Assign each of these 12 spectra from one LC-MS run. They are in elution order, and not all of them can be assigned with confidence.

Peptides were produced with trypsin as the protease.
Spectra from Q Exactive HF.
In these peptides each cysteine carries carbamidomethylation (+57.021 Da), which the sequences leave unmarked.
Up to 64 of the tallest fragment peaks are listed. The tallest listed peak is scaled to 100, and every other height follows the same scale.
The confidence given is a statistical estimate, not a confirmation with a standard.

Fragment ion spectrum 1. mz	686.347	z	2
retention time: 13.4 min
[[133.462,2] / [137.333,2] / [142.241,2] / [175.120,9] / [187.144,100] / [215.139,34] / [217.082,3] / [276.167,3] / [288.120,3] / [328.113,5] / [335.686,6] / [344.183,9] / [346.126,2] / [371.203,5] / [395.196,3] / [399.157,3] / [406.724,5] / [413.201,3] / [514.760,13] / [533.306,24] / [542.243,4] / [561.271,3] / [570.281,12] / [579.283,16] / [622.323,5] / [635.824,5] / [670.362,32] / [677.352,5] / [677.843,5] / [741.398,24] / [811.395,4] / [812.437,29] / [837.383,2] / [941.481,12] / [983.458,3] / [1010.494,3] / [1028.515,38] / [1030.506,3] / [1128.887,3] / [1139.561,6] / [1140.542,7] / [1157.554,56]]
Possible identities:
- TLESEAAHGTVTR (confidence 0.70)
- TIESEAAHGTVTR (confidence 0.25)
Observed mass: 1370.679 Da
Assigned peaks for the leading candidate: 175.12 [y1]; 276.17 [y2]; 533.31 [y5]; 670.36 [y6]; 335.69 [y6^2]; 741.40 [y7]; 371.20 [y7^2]; 812.44 [y8]; 406.72 [y8^2]; 941.48 [y9]; 1028.52 [y10]; 514.76 [y10^2]; 1157.55 [y11]; 579.28 [y11^2]; 635.82 [y12^2]; 215.14 [b2]; 344.18 [b3]; 1010.49 [y10-H2O]; 1140.54 [y11-NH3]; 570.28 [y11-H2O^2]; 413.20 [b4-H2O]; 542.24 [b5-H2O]; 187.14 [a2]; 677.84 [prec-NH3^2]; 217.08 [int ES]; 288.12 [int SEA]; 328.11 [int ESE-H2O]; 346.13 [int ESE]

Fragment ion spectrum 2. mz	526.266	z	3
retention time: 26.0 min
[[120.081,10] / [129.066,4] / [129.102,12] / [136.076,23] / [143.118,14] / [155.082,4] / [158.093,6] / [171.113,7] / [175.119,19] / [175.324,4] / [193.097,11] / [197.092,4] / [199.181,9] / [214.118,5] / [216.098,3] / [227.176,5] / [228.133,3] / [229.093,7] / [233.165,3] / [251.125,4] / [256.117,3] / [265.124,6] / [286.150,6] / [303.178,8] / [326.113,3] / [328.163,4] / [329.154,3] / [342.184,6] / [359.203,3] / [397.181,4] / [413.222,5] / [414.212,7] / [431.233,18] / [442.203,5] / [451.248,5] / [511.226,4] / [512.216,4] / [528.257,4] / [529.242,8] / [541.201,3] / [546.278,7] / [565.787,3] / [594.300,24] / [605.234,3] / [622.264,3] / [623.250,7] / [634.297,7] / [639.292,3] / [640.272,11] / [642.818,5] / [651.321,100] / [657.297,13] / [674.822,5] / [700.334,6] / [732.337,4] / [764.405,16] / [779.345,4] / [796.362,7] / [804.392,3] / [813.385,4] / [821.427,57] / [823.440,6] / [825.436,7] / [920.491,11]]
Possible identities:
- VNNNSQVGLGYQQR (confidence 0.99)
Mods: none | Observed mass: 1575.776 Da
Assigned peaks: 175.12 [y1]; 303.18 [y2]; 431.23 [y3]; 594.30 [y4]; 651.32 [y5]; 764.41 [y6]; 821.43 [y7]; 920.49 [y8]; 214.12 [b2]; 328.16 [b3]; 442.20 [b4]; 529.24 [b5]; 657.30 [b6]; 813.39 [b8]; 158.09 [y1-NH3]; 286.15 [y2-NH3]; 414.21 [y3-NH3]; 634.30 [y5-NH3]; 197.09 [b2-NH3]; 511.23 [b5-H2O]; 512.22 [b5-NH3]; 640.27 [b6-NH3]; 796.36 [b8-NH3]; 143.12 [int GL-CO]; 171.11 [int GL]; 216.10 [int SQ]; 228.13 [int QV]; 229.09 [int NN]; 136.08 [Imm-Y]

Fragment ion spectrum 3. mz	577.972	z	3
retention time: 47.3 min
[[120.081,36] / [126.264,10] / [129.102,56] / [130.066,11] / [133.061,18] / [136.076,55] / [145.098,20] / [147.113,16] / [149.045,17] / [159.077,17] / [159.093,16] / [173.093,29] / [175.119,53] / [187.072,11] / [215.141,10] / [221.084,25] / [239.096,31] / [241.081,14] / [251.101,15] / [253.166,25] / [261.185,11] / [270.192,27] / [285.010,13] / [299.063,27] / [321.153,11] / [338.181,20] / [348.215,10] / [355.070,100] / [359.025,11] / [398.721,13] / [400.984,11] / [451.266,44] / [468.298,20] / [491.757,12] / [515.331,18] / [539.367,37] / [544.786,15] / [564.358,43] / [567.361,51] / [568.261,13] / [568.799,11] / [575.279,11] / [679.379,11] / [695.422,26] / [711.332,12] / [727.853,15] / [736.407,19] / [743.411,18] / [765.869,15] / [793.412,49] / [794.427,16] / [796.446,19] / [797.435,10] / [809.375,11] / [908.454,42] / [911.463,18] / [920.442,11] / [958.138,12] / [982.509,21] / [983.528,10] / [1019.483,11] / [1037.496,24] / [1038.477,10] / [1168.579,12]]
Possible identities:
- IRPTVQEDGGDILYR (confidence 0.99)
Mods: none | Observed mass: 1730.894 Da
Assigned peaks: 175.12 [y1]; 338.18 [y2]; 451.27 [y3]; 564.36 [y4]; 679.38 [y5]; 736.41 [y6]; 793.41 [y7]; 908.45 [y8]; 1037.50 [y9]; 270.19 [b2]; 468.30 [b4]; 567.36 [b5]; 695.42 [b6]; 348.22 [b6^2]; 1168.58 [b11]; 321.15 [y2-NH3]; 1019.48 [y9-H2O]; 253.17 [b2-NH3]; 539.37 [a5]; 136.08 [Imm-Y]

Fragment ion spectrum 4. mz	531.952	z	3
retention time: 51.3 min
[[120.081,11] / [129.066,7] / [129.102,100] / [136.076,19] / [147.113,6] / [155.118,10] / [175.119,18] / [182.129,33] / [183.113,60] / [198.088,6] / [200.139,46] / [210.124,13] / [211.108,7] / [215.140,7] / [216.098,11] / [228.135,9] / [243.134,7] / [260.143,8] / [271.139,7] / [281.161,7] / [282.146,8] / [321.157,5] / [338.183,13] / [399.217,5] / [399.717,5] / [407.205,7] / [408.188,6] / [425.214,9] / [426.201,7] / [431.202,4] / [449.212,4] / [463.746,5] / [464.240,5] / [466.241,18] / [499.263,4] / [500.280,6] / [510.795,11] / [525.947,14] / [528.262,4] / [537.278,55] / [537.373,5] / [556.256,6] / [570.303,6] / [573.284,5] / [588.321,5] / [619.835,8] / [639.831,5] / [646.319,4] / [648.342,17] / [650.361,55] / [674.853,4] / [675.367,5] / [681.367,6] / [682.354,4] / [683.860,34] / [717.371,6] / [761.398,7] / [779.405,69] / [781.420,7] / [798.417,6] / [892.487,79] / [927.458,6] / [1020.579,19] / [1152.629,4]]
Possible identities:
- QVAGSMKLELAQYR (confidence 0.99)
Mods: none | Observed mass: 1592.834 Da
Assigned peaks: 175.12 [y1]; 338.18 [y2]; 466.24 [y3]; 537.28 [y4]; 650.36 [y5]; 779.41 [y6]; 892.49 [y7]; 1020.58 [y8]; 510.80 [y8^2]; 619.84 [y10^2]; 648.34 [y11^2]; 683.86 [y12^2]; 228.14 [b2]; 321.16 [y2-NH3]; 449.21 [y3-NH3]; 761.40 [y6-H2O]; 639.83 [y11-NH3^2]; 674.85 [y12-H2O^2]; 210.12 [b2-H2O]; 211.11 [b2-NH3]; 281.16 [b3-H2O]; 282.15 [b3-NH3]; 425.21 [b5-H2O]; 426.20 [b5-NH3]; 556.26 [b6-H2O]; 798.42 [b8-NH3]; 399.22 [b8-H2O^2]; 399.72 [b8-NH3^2]; 927.46 [b9-NH3]; 463.75 [b9-H2O^2]; 200.14 [a2]; 525.95 [prec-H2O^3]; 129.07 [int AG]; 198.09 [int AGS-H2O]; 215.14 [int LE-CO]; 216.10 [int AGS]; 243.13 [int LE]; 260.14 [int MK]; 136.08 [Imm-Y]

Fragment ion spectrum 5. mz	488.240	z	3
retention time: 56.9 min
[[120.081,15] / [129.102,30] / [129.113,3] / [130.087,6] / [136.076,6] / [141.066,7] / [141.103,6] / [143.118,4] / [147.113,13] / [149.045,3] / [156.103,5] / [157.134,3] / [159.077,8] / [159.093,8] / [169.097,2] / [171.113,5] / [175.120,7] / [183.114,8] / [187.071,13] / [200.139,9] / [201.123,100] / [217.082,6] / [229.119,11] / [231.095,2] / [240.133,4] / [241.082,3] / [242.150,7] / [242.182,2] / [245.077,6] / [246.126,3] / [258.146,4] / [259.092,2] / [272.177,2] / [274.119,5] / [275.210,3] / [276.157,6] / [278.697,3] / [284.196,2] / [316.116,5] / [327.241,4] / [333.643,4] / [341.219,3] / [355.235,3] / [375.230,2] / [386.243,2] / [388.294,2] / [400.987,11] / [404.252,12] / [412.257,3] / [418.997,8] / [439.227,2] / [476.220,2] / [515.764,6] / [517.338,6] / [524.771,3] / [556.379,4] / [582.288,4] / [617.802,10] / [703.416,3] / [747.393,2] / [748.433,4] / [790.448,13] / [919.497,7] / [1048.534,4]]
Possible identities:
- DIADEESWIKEK (confidence 0.99)
Mods: none | Observed mass: 1461.698 Da
Assigned peaks: 147.11 [y1]; 276.16 [y2]; 404.25 [y3]; 517.34 [y4]; 703.42 [y5]; 790.45 [y6]; 919.50 [y7]; 1048.53 [y8]; 524.77 [y8^2]; 582.29 [y9^2]; 617.80 [y10^2]; 229.12 [b2]; 129.10 [y1-H2O]; 130.09 [y1-NH3]; 258.15 [y2-H2O]; 386.24 [y3-H2O]; 515.76 [y8-H2O^2]; 201.12 [a2]; 159.08 [int AD-CO]; 187.07 [int AD]; 217.08 [int ES]; 241.08 [int EE-H2O]; 245.08 [int DE]; 246.13 [int SW-CO]; 259.09 [int EE]; 274.12 [int SW]; 316.12 [int ADE]; 159.09 [Imm-W]

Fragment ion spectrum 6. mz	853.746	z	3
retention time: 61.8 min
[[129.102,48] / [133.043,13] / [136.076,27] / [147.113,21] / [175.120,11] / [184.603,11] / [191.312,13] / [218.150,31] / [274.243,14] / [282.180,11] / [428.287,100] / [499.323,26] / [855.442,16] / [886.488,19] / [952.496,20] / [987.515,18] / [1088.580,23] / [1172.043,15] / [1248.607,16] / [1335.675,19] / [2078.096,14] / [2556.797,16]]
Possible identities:
- YTKDMTIVSNASCTTNCLAPIAK (confidence 0.90)
Mods: only the fixed ones | Observed mass: 2558.216 Da
Assigned peaks: 147.11 [y1]; 218.15 [y2]; 428.29 [y4]; 499.32 [y5]; 886.49 [y8]; 1088.58 [y10]; 1248.61 [y11]; 129.10 [y1-H2O]; 282.18 [int LAP]; 133.04 [Imm-C(cam)]; 136.08 [Imm-Y]

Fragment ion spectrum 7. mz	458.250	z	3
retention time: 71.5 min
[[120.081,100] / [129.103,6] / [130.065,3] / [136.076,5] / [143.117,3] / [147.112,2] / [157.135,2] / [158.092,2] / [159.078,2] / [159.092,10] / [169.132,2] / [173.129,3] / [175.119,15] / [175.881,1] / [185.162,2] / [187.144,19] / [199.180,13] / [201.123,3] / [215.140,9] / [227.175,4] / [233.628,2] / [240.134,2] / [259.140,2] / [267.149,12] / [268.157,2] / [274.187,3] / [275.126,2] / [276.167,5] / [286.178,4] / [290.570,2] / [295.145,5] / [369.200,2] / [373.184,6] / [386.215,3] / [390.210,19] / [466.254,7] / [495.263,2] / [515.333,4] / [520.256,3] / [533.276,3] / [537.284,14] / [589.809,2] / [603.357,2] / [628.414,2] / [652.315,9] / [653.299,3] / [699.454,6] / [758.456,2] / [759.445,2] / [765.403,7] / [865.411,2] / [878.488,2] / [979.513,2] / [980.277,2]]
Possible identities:
- FFVTIIDAPGHR (confidence 0.99)
Mods: none | Observed mass: 1371.728 Da
Assigned peaks: 175.12 [y1]; 369.20 [y3]; 466.25 [y4]; 233.63 [y4^2]; 537.28 [y5]; 652.32 [y6]; 765.40 [y7]; 878.49 [y8]; 295.15 [b2]; 495.26 [b4]; 158.09 [y1-NH3]; 520.26 [y5-NH3]; 267.15 [a2]; 173.13 [int VT-CO]; 187.14 [int TI-CO]; 199.18 [int II-CO]; 201.12 [int VT]; 215.14 [int TI]; 227.18 [int II]; 120.08 [Imm-F]

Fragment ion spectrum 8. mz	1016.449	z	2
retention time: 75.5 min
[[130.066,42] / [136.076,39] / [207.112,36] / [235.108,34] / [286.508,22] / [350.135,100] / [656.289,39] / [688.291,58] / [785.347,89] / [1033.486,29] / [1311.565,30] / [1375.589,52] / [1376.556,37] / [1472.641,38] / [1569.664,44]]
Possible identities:
- SFDIPPPPM[+15.9949]EESSEYYK (confidence 0.90)
Mods: oxidation on M9 | Observed mass: 2030.883 Da
Assigned peaks: 1375.59 [y11]; 688.29 [y11^2]; 1472.64 [y12]; 1569.66 [y13]; 785.35 [y13^2]; 235.11 [b2]; 350.14 [b3]; 656.29 [y11-CH4SO^2]; 207.11 [a2]; 136.08 [Imm-Y]

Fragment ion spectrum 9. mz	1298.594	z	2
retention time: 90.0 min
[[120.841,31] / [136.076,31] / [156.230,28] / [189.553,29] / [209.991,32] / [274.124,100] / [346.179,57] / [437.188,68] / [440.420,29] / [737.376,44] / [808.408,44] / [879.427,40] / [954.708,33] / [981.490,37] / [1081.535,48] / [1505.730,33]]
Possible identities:
- LCYVALDFEQEM[+15.9949]TTAASSSSLEK (confidence 0.90)
Mods: oxidation on M12 | Observed mass: 2595.173 Da
Assigned peaks: 737.38 [y7]; 808.41 [y8]; 879.43 [y9]; 1081.54 [y11]; 274.12 [b2]; 437.19 [b3]; 136.08 [Imm-Y]

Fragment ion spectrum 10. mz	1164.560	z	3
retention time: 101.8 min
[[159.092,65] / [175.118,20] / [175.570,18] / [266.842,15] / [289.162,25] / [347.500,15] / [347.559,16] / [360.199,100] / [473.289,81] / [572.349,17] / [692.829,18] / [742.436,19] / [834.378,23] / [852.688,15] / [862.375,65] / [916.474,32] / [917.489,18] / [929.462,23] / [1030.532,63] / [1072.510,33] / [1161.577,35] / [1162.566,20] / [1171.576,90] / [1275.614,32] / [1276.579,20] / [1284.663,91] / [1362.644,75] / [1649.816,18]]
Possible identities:
- LYDEGHFPLVIWQTGSGTQSNMNTNEVIANR (confidence 0.90)
Mods: none | Observed mass: 3490.658 Da
Assigned peaks: 175.12 [y1]; 289.16 [y2]; 360.20 [y3]; 473.29 [y4]; 572.35 [y5]; 916.47 [y8]; 1030.53 [y9]; 1161.58 [y10]; 1275.61 [y11]; 1362.64 [y12]; 862.38 [b7]; 1072.51 [b9]; 1171.58 [b10]; 1284.66 [b11]; 834.38 [a7]; 159.09 [Imm-W]

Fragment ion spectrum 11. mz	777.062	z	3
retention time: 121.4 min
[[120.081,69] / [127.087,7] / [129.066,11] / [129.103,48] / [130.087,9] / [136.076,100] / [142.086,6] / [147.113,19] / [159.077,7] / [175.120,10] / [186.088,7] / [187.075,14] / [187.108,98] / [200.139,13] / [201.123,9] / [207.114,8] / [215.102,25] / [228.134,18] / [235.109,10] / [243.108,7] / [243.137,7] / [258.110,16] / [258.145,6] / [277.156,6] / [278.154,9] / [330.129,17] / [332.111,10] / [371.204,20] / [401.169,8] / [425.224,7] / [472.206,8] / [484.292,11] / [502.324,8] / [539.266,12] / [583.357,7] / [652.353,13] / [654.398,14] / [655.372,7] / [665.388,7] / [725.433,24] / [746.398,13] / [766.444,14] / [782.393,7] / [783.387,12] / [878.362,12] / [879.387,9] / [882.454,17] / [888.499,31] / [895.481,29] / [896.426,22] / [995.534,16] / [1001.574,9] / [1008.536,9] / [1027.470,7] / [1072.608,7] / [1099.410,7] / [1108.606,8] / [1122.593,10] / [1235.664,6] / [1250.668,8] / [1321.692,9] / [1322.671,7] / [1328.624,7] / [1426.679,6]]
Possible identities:
- INFDNSGFIAGANIETYLLEK (confidence 0.90)
Mods: none | Observed mass: 2328.164 Da
Assigned peaks: 147.11 [y1]; 502.32 [y4]; 665.39 [y5]; 766.44 [y6]; 895.48 [y7]; 1122.59 [y9]; 1250.67 [y11]; 1321.69 [y12]; 228.13 [b2]; 129.10 [y1-H2O]; 130.09 [y1-NH3]; 258.15 [y2-H2O]; 652.35 [y12-H2O^2]; 878.36 [b8-NH3]; 200.14 [a2]; 243.11 [int GAN]; 120.08 [Imm-F]; 136.08 [Imm-Y]
Another precursor seems to contribute: TDDLLLVMSNLYR (2+), giving 175.12 [y1]; 332.11 [b3]; 783.39 [y6]; 882.45 [y7]; 995.53 [y8]

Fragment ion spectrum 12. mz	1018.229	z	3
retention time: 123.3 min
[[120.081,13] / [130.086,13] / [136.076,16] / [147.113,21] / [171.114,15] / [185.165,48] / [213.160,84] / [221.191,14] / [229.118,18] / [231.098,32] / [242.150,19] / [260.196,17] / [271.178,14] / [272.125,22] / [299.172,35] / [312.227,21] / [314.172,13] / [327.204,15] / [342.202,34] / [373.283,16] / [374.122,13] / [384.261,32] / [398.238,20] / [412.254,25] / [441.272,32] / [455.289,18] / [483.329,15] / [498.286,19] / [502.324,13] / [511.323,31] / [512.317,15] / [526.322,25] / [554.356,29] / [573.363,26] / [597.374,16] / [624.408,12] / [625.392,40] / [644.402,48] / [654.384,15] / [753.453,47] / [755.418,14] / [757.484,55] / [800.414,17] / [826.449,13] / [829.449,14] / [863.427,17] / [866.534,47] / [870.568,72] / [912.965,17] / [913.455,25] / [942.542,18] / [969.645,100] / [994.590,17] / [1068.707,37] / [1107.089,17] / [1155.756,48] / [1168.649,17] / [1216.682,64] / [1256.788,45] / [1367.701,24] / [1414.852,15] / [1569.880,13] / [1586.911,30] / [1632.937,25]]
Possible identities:
- VLVELAQLQDEEVGDGTTSVVILAAELLK (confidence 0.99)
Mods: none | Observed mass: 3051.665 Da
Assigned peaks: 147.11 [y1]; 260.20 [y2]; 373.28 [y3]; 502.32 [y4]; 573.36 [y5]; 644.40 [y6]; 757.48 [y7]; 870.57 [y8]; 969.65 [y9]; 1068.71 [y10]; 1256.79 [y12]; 1414.85 [y14]; 1586.91 [y16]; 213.16 [b2]; 312.23 [b3]; 441.27 [b4]; 554.36 [b5]; 625.39 [b6]; 753.45 [b7]; 866.53 [b8]; 994.59 [b9]; 1367.70 [b12]; 130.09 [y1-NH3]; 1569.88 [y16-NH3]; 185.17 [a2]; 229.12 [int VE]; 242.15 [int QL]; 272.13 [int VGD]; 314.17 [int ELA]; 342.20 [int LVE]; 374.12 [int DEE]; 455.29 [int LVEL]